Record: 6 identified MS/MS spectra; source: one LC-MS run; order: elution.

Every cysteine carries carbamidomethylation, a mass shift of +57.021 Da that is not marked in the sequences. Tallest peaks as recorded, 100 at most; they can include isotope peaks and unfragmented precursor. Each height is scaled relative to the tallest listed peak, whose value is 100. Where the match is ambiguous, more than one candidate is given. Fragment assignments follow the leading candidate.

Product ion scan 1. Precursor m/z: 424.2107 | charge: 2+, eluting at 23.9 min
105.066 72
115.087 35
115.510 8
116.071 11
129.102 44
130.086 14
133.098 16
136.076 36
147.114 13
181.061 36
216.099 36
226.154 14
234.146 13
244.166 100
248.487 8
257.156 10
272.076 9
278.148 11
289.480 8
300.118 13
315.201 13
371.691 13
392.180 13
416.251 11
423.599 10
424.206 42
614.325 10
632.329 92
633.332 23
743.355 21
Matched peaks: y_1 = 147.114, y_2 = 244.166, y_3 = 315.201, y_4 = 416.251, y_6 = 632.329, b_2 = 216.099, y_1-H2O = 129.102, y_1-NH3 = 130.086, y_2-H2O = 226.154, y_6-H2O = 614.325, y_7-NH3 = 743.355, y_7-H2O++ = 371.691, y_6 iso1 = 633.332
Ranked matches:
1. SQSETAPK	confident
Chemical formula: C34H58N10O15
Calculated mass: 846.4083 Da
Bond coverage: 5 of 7
Precursor neutral mass: 846.407 Da
Order not shown by the fragments: S1-Q2, S3-E4

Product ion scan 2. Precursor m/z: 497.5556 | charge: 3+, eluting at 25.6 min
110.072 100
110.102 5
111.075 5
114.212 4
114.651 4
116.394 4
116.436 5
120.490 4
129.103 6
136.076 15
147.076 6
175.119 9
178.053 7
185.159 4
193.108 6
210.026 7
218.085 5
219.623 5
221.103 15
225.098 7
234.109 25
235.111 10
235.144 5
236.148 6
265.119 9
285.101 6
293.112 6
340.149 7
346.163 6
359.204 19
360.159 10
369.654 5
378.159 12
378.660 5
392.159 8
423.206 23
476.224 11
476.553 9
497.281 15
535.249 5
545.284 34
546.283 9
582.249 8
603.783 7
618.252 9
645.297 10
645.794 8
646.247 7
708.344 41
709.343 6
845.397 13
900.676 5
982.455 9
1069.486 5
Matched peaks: y_1 = 175.119, y_3 = 359.204, y_4 = 545.284, y_5 = 708.344, y_6 = 845.397, y_6++ = 423.206, y_7 = 982.455, y_8 = 1069.486, y_8++ = 535.249, y_9++ = 603.783, b_2 = 285.101, b_5 = 646.247, b_6++ = 392.159, y_5-NH3++ = 346.163, b_2-CH4SO = 221.103, b_5-CH4SO = 582.249, a_5 = 618.252, precursor-CH4SO+++ = 476.224, HS internal = 225.098, Imm-H = 110.072, Imm-Y = 136.076, Imm-H iso1 = 111.075, y_4 iso1 = 546.283, y_5 iso1 = 709.343
Ranked matches:
1. HM(ox)HSHHYWPSR	confident
Chemical formula: C66H87N23O16S
Calculated mass: 1489.6422 Da
Bond coverage: 8 of 10
Precursor neutral mass: 1489.645 Da
Order not shown by the fragments: H1-M2, P9-S10

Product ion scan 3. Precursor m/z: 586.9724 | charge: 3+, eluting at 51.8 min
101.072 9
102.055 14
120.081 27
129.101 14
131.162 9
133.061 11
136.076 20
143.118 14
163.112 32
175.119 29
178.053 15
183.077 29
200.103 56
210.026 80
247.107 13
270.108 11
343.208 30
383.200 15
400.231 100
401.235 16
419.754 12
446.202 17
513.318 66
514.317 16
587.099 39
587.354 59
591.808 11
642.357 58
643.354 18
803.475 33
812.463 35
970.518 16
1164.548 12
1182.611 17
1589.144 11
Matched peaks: y_1 = 175.119, y_3 = 343.208, y_4 = 400.231, y_5 = 513.318, y_6 = 642.357, y_8 = 812.463, y_12 = 1182.611, y_12++ = 591.808, b_2 = 200.103, y_4-NH3 = 383.200, b_2-NH3 = 183.077, b_4-H2O = 446.202, PDG internal = 270.108, Imm-Q = 101.072, Imm-E = 102.055, Imm-Y = 136.076, y_4 iso1 = 401.235, y_5 iso1 = 514.317
Ranked matches:
1. AQYTLPDGTGLEIGPAR	confident
Chemical formula: C77H123N21O26
Calculated mass: 1757.8948 Da
Bond coverage: 8 of 16
Precursor neutral mass: 1757.895 Da
Order not shown by the fragments: A1-Q2, Y3-L5, P6-T9, G10-L11, P15-A16

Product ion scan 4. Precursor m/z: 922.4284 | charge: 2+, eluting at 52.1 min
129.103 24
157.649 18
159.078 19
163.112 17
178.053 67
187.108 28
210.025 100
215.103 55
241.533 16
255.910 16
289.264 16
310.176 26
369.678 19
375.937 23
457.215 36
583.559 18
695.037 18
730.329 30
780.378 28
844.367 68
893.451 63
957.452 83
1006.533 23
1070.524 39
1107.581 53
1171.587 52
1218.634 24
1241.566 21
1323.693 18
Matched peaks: y_2 = 310.176, y_3 = 457.215, y_5 = 730.329, y_6 = 844.367, y_7 = 957.452, y_8 = 1070.524, y_9 = 1171.587, b_2 = 215.103, y_1-H2O = 129.103, y_7-CH4SO = 893.451, y_9-CH4SO = 1107.581, a_2 = 187.108
Ranked matches:
1. VDADGSQTLLNCLM(ox)YK	confident
Chemical formula: C77H126N20O28S2
Calculated mass: 1842.8492 Da
Bond coverage: 8 of 15
Precursor neutral mass: 1842.842 Da
Order not shown by the fragments: V1-D2, A3-Q7, C12-L13, Y15-K16

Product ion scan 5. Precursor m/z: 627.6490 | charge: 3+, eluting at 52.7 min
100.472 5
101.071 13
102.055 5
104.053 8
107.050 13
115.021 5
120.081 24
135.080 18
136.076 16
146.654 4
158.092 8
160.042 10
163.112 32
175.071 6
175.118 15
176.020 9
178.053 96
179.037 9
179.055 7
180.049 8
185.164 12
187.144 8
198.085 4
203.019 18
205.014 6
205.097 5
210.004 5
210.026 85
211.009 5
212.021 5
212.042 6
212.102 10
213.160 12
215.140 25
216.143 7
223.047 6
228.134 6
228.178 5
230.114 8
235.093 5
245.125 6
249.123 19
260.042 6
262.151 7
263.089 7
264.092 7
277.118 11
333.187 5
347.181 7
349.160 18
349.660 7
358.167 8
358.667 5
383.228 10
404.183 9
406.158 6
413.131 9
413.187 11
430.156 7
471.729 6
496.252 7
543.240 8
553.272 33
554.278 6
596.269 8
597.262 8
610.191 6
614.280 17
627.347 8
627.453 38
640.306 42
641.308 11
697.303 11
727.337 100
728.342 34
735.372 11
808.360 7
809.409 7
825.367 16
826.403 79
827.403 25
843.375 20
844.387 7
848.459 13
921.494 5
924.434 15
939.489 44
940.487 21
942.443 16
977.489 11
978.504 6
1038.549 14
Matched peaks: y_1 = 175.118, y_2 = 262.151, y_3 = 333.187, y_4 = 496.252, y_5 = 553.272, y_6 = 640.306, y_7 = 727.337, y_8 = 826.403, y_9 = 939.489, y_10 = 1038.549, b_4 = 430.156, b_5 = 543.240, b_6 = 614.280, b_8 = 843.375, b_9 = 942.443, y_1-NH3 = 158.092, y_2-NH3 = 245.125, b_4-NH3 = 413.131, b_6-H2O = 596.269, b_8-H2O = 825.367, b_9-H2O = 924.434, a_1 = 101.071, SS internal = 175.071, VL-CO internal = 185.164, TQ-H2O internal = 212.102, VL internal = 213.160, QV internal = 228.134, TQ internal = 230.114, Imm-Y = 136.076, y_5 iso1 = 554.278, y_6 iso1 = 641.308, y_7 iso1 = 728.342, y_8 iso1 = 827.403, y_9 iso1 = 940.487
Ranked matches:
1. QADDLATQVLVSSGYASR	confident
Chemical formula: C79H129N23O30
Calculated mass: 1879.9276 Da
Bond coverage: 13 of 17
Precursor neutral mass: 1879.925 Da
Order not shown by the fragments: Q1-D4, T7-Q8

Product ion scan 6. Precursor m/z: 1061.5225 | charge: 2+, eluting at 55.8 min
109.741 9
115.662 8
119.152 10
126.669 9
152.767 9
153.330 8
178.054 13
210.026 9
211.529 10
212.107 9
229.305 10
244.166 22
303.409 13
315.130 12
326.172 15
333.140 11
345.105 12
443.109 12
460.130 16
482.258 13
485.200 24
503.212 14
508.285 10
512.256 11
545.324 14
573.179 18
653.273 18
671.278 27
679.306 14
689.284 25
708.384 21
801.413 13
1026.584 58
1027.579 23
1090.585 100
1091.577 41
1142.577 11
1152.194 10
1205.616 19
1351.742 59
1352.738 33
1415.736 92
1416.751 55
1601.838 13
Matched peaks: y_4 = 508.285, y_6 = 708.384, y_10 = 1090.585, y_11 = 1205.616, y_13 = 1415.736, y_14 = 1601.838, y_14++ = 801.413, b_4 = 333.140, y_10-CH4SO = 1026.584, y_13-CH4SO = 1351.742, b_4-H2O = 315.130, b_6-H2O = 503.212, b_7-H2O = 689.284, PLD internal = 326.172, PGVEV internal = 482.258, y_10-CH4SO iso1 = 1027.579, y_13-CH4SO iso1 = 1352.738, y_13 iso1 = 1416.751
Ranked matches:
1. STGSSTWPLDPGVEVTLTM(ox)K	fairly confident
Chemical formula: C92H148N22O33S
Calculated mass: 2121.0300 Da
Bond coverage: 7 of 19
Precursor neutral mass: 2121.030 Da
Order not shown by the fragments: S1-S4, S5-T6, P8-L9, P11-E14, V15-T16, L17-K20

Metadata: Proteins were digested with trypsin. Instrument: Q Exactive; fragmentation: HCD.